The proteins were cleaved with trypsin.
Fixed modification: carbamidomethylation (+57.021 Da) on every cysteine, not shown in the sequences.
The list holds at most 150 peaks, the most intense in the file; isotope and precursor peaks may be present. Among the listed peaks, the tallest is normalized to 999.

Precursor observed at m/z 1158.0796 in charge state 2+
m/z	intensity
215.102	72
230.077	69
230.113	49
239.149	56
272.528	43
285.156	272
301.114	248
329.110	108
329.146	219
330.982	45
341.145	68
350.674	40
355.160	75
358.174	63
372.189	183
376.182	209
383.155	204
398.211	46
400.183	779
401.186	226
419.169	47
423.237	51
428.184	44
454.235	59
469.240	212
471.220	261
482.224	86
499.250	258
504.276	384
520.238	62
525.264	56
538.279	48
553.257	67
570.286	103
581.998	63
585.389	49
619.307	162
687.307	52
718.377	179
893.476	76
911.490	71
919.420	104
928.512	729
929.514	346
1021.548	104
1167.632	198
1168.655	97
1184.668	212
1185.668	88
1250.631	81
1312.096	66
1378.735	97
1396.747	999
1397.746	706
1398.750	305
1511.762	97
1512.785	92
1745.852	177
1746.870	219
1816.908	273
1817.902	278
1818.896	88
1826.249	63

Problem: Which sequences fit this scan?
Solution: VDNAVASFDPDQKPIVDKNDK [0.99]

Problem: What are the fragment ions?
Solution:
  1396.747 y12
  400.183 b4
  928.512 y8
  1397.746 y12 13C
  504.276 y4
  929.514 y8 13C
  1398.750 y12 13C2
  1817.902 y16 13C
  1816.908 y16
  285.156 internal NAV
  499.250 b5
  301.114 internal DNA
  401.186 b4 13C
  329.146 b3
  1746.870 y15 13C
  469.240 internal PDQK
  1184.668 y10
  376.182 y3
  383.155 b4-17
  1167.632 y10-17
  372.189 a4
  718.377 y6
  1745.852 y15
  619.307 y5
  919.420 b9
  570.286 b6
  1378.735 y12-18
  1511.762 y13
  1818.896 y16 13C2
  1185.668 y10 13C
  482.224 b5-17
  215.102 b2
  911.490 y8-17
  230.077 internal DN
  341.145 internal PDQ
  553.257 b6-17
  358.174 y3-18

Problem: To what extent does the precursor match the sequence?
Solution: Theoretical m/z 1158.0793; mass error +0.2 ppm.